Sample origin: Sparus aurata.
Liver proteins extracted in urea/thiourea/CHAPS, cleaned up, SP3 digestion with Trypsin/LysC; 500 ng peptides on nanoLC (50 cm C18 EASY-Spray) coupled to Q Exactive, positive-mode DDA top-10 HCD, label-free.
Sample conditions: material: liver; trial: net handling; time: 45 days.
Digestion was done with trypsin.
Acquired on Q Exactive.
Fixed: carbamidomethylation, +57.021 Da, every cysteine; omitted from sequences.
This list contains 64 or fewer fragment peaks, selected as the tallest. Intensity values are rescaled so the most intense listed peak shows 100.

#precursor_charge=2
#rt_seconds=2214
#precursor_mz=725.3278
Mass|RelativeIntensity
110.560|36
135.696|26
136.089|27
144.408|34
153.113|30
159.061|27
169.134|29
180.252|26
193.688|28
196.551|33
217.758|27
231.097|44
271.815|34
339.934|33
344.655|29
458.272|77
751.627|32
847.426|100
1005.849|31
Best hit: TEENEPYEPSVR
Assignment confidence: 90%
Modifications: none | Error: -0.6 ppm | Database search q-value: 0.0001 | Protein's organism: Sparus aurata | Precursor neutral mass: 1448.641 Da | Order not shown by the fragments: T1-E2, E3-E5, P6-E8, P9-R12
Fragment matches: y(7) 847.426, y(4) 458.272, b(2) 231.097